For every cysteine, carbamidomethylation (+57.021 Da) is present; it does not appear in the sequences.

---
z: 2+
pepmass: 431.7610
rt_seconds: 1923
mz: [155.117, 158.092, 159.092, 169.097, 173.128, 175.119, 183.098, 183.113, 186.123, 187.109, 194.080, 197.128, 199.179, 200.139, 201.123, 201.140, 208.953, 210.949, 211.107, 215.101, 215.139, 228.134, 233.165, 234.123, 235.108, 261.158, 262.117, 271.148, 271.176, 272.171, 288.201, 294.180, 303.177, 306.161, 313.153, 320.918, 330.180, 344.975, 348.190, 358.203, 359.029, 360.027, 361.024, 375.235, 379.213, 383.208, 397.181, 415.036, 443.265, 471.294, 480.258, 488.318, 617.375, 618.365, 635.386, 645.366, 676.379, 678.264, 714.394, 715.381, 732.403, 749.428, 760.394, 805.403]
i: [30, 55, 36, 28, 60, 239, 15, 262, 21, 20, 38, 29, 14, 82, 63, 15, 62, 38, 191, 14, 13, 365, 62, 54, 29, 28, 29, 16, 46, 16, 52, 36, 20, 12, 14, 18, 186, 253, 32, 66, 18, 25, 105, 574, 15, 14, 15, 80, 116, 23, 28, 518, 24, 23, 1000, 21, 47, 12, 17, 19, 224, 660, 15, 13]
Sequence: LNFLSLR
Match probability: 99%
Close rivals: none in contention
PTMs: none; Formula: C40H67N11O10; Calculated mass: 861.5072 Da; Mass error: +0.2 ppm; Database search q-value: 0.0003; Neutral mass: 861.507 Da
Ion assignments: 158.092: y1-NH3, 173.128: int(LS-CO), 175.119: y1, 183.113: int(LS-H2O), 200.139: a2, 201.123: int(LS), 201.140: a2+i, 211.107: b2-NH3, 228.134: b2, 233.165: int(FL-CO), 234.123: int(NF-CO), 261.158: int(FL), 262.117: int(NF), 271.176: y2-NH3, 288.201: y2, 330.180: int(FLS-H2O), 348.190: int(FLS), 375.235: y3, 471.294: y4-NH3, 488.318: y4, 617.375: y5-H2O, 618.365: y5-NH3, 635.386: y5, 732.403: y6-NH3, 749.428: y6

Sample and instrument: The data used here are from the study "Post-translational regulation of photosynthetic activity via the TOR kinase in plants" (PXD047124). Source organism: Nicotiana benthamiana. Experimental condition: material: leaf; treatment: biotin labelling; extract: streptavidin enrichment of biotinylated proteins. Digestion protease: trypsin. Fragmentation was carried out by HCD, with Q Exactive as the instrument.